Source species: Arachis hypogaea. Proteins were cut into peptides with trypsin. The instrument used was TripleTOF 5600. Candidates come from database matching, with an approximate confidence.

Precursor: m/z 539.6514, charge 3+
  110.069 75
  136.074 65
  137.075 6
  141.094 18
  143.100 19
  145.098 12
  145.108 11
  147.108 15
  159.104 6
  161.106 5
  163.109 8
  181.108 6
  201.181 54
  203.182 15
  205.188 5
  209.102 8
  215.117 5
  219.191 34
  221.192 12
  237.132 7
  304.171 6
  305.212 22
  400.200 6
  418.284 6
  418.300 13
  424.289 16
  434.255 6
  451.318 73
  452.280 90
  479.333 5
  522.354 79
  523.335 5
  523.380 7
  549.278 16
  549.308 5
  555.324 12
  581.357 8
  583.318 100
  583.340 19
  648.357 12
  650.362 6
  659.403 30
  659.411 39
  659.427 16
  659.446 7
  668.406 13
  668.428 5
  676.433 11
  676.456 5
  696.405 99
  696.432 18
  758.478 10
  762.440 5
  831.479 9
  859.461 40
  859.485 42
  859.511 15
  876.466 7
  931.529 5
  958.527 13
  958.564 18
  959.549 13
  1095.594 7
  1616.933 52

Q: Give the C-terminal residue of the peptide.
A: K (lysine).

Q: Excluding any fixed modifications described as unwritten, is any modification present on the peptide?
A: Yes, it has an iTRAQ 8-plex tag on the N-terminus and an iTRAQ 8-plex tag on K8.

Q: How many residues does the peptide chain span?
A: 8 residues.

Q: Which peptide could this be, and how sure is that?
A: [iTRAQ8plex]-FMIYVHAK[iTRAQ8plex] (99%)

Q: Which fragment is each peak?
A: 451.318 [y(1) +K[iTRAQ8plex]]; 522.354 [y(2) +A]; 659.411 [y(3) +H]; 758.478 [y(4) +V]; 583.340 [y(7)^2 +MIY]; 452.280 [b(1) +[iTRAQ8plex]-F]; 583.318 [b(2) +M]; 696.405 [b(3) +I]; 859.461 [b(4) +Y]; 958.527 [b(5) +V]; 1095.594 [b(6) +H]; 424.289 [a(1)]; 555.324 [a(2)]; 668.406 [a(3)]; 1616.933 [p]; 181.108 [int HA-CO]; 209.102 [int HA]; 237.132 [int VH]; 110.069 [imm(H)]; 136.074 [imm(Y)]; 305.212 [whole tag]; 137.075 [imm(Y)+i]

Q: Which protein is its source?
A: Phospholipase D alpha 1 (Ahy_B08g089413, A0A444XXV6), residues 1468 to 1475; it is shared, with other genes numbering 10.

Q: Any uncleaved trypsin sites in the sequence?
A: No missed cleavages.